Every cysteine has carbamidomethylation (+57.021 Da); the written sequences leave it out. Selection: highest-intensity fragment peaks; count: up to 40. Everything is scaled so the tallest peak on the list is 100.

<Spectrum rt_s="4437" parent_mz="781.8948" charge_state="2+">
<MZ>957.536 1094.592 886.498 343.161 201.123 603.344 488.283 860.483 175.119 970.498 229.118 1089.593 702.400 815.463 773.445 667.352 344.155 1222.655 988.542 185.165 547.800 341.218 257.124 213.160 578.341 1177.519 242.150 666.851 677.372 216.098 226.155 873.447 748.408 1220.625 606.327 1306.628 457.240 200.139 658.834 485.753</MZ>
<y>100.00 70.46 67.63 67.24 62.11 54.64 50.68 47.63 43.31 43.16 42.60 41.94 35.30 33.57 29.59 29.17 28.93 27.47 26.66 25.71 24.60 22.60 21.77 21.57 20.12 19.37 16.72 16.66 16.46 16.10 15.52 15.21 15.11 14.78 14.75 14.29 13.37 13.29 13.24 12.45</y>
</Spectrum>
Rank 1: DLNMTQSAVSQQIK (secure)
PTMs: none
Molecular formula: C64H111N19O24S
Mass error: -1.3 ppm
Matched intensity: 35%
Cleavages seen: 7 of 13
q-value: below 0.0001
Protein: Transcriptional regulator, LysR family (SPO3748, Q5LM16)
Location: 29-42
Organism: Ruegeria pomeroyi
Observed mass: 1561.775 Da
Order not fixed by the main ion series: D1-L2, A8-V9, S10-K14
Annotation: {"a(2)": 201.123, "b(2)": 229.118, "b(3)": 343.161, "int(SQQ)": 344.155, "int(SQQI)": 457.240, "y(5)": 603.344, "y(12)-H2O++": 658.834, "y(7)": 773.445, "y(8)": 860.483, "y(9)": 988.542, "y(10)": 1089.593, "y(11)": 1220.625}

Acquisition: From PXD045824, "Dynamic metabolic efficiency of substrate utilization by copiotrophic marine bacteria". Species in the dataset: Alteromonas macleodii and Ruegeria pomeroyi DSS-3. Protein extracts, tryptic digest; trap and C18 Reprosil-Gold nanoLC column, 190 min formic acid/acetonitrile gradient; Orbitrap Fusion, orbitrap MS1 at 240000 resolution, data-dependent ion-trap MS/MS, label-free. Recorded for this sample: strain: DSS-3; material: cells; medium: acetate. Protease for the digest: trypsin. Data were collected on Orbitrap Fusion.